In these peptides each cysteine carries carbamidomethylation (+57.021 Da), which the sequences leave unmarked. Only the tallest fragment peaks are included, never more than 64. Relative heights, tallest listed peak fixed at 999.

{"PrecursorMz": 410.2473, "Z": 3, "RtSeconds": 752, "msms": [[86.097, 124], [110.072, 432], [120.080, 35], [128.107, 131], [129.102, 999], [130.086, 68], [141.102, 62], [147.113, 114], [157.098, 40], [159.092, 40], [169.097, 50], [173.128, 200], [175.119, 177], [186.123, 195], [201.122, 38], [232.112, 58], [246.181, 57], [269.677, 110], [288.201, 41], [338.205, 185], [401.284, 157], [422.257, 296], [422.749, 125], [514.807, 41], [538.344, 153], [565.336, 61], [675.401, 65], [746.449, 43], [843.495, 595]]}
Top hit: VTGKPAHHLLR
Chance of being right: 0.99
Next best: none in contention
PTMs: none
Calculated mass: 1227.7200 Da
Mass error: +0.0 ppm
Source protein: Tryptophan--tRNA ligase, cytoplasmic (DPMN_097311, A0A9D4R5M3)
Identified fragments:
imm(L/I)	86.097
imm(H)	110.072
int(PA-CO)	141.102
int(PA)	169.097
a2	173.128
y1	175.119
int(GK)	186.123
b2	201.122
y4++	269.677
y2	288.201
y5++	338.205
y3	401.284
y7++	422.257
y9++	514.807
y4	538.344
y10++	565.336
y5	675.401
y6	746.449
y7	843.495

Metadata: The sample under study is from Dreissena polymorpha. The digesting enzyme was trypsin. These spectra were measured on Q Exactive.